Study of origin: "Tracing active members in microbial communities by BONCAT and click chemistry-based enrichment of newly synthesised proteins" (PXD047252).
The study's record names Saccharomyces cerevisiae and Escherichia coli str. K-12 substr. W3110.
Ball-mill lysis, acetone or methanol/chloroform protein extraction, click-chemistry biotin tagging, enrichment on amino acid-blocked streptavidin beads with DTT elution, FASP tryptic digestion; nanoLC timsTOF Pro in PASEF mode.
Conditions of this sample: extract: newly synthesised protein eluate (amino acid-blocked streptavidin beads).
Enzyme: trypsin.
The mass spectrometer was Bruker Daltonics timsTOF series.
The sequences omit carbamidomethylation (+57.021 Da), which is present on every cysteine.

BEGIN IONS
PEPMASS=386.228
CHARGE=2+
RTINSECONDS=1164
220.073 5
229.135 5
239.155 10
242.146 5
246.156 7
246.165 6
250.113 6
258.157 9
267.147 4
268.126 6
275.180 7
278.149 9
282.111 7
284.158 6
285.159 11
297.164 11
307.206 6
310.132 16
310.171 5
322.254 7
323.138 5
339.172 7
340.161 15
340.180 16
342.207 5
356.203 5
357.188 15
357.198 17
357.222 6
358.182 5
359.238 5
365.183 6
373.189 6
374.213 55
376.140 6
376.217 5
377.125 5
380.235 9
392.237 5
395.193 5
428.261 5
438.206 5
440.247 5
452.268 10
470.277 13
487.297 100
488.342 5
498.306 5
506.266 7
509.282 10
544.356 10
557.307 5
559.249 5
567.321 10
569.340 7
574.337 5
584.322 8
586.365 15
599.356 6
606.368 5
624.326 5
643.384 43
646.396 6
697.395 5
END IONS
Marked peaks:
ion	m/z
y2 +AR	246.156
y3 +Q	374.213
y4 +I	487.297
y5 +V	586.365
y6 +G	643.384
b3 +QGV	285.159
y3-H2O	356.203
y3-NH3	357.188
y4-NH3	470.277
y5-NH3	569.340
b3-H2O	267.147
b3-NH3	268.126
Leading candidate: QGVIQAR
Assignment confidence: 99%
Elemental formula: C32H58N12O10
Calculated mass: 770.4399 Da
Share of listed intensity explained: 43%
Bond coverage: 5 of 6
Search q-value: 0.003
Observed mass: 770.441 Da